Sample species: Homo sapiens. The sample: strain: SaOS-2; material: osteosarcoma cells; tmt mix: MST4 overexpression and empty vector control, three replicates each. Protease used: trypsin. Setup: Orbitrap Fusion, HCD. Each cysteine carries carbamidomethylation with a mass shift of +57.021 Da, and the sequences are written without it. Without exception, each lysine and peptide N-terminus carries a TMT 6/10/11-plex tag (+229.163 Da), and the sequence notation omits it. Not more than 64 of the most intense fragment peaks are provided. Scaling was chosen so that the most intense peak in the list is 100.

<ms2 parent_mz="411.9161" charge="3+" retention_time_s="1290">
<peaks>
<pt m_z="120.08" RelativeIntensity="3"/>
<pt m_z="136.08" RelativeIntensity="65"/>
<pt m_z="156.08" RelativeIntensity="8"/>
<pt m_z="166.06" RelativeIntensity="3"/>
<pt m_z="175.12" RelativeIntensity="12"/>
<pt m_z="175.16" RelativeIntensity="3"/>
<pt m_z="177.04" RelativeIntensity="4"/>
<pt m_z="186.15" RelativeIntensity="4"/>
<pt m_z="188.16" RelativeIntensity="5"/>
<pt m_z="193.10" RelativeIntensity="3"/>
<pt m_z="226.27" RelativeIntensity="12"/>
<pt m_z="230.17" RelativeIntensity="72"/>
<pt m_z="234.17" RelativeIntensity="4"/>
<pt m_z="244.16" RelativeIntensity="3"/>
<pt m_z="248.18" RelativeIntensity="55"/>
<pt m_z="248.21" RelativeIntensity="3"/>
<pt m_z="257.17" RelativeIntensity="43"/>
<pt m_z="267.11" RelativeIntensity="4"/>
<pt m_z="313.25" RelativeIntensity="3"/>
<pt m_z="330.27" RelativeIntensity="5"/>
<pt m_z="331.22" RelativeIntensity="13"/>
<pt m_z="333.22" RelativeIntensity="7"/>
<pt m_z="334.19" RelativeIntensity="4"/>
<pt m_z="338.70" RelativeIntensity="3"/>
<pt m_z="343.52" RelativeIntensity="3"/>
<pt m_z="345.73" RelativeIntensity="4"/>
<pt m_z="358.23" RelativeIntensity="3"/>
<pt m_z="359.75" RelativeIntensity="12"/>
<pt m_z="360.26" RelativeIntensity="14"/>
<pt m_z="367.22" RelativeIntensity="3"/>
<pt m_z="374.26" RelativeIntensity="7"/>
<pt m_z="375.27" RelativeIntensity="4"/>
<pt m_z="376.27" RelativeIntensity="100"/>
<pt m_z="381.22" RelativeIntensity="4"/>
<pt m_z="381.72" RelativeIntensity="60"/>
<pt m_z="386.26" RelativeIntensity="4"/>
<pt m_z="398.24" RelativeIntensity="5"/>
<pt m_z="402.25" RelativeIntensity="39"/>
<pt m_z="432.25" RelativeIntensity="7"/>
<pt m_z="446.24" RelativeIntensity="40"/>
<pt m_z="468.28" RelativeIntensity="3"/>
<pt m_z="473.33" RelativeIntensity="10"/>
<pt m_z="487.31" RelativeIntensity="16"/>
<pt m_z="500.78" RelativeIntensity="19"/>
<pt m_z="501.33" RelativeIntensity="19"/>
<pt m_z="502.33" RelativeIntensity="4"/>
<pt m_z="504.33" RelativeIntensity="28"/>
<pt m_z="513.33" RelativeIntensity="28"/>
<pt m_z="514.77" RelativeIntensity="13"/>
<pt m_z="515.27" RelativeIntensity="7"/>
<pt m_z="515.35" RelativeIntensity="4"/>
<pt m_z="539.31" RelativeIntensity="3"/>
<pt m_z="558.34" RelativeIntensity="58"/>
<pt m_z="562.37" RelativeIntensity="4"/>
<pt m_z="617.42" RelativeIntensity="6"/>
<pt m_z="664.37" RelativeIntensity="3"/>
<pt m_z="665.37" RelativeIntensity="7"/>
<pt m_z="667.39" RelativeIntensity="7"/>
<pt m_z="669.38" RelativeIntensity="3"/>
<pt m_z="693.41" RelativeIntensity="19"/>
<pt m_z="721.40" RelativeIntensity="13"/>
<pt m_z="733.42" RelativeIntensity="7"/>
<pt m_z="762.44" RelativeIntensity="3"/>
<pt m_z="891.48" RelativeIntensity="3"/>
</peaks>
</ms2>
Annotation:
376.27  y1 +K
513.33  y2 +H
257.17  y2++
338.70  y3++ +Y
733.42  y4 +G
367.22  y4++
331.22  b1 +T
402.25  b2 +A
558.34  b4 +VG
721.40  b5 +Y
374.26  a2
473.33  a3
693.41  a5
136.08  Imm-Y
230.17  whole tag
Interpretation: TAVGYHK (prob. 99%)
Mods: only the fixed ones; Error: -1.5 ppm; Explained intensity: 51%; Precursor neutral mass: 1232.726 Da; Cleavage: one end was not made by the enzyme